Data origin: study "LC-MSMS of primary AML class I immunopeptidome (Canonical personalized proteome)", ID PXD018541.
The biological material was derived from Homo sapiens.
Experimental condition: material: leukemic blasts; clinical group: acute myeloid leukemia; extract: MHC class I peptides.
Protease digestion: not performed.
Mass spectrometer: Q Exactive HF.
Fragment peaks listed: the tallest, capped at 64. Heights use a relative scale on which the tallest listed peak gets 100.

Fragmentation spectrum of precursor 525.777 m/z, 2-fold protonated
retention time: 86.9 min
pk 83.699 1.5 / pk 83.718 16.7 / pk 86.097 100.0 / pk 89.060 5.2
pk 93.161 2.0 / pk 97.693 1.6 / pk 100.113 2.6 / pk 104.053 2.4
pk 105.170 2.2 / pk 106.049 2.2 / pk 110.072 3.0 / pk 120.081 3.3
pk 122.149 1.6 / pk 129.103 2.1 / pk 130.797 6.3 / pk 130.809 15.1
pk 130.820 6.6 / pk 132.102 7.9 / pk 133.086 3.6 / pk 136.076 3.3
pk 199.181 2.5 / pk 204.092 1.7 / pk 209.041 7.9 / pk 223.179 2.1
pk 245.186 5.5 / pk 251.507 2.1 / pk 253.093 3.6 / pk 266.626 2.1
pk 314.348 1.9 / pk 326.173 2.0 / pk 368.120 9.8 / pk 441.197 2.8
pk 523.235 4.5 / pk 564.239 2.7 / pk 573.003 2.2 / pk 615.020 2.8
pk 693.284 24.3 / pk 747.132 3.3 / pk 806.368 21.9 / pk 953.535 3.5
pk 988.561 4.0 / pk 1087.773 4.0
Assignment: DHDPVEIIL, 0.99
Formula: C47H75N11O16 | Calculated monoisotopic mass: 1049.5393 Da | Bond coverage: 6 of 8 | Taxon: Homo sapiens | Order not fixed by the main ion series: D1-H2, P4-V5
Annotation:
y(1)+: 132.102
y(2)+: 245.186
b(2)+: 253.093
b(3)+: 368.120
b(5)+: 564.239
b(6)+: 693.284
b(7)+: 806.368
int(PVE): 326.173
int(DPVE): 441.197
immonium L/I: 86.097
immonium H: 110.072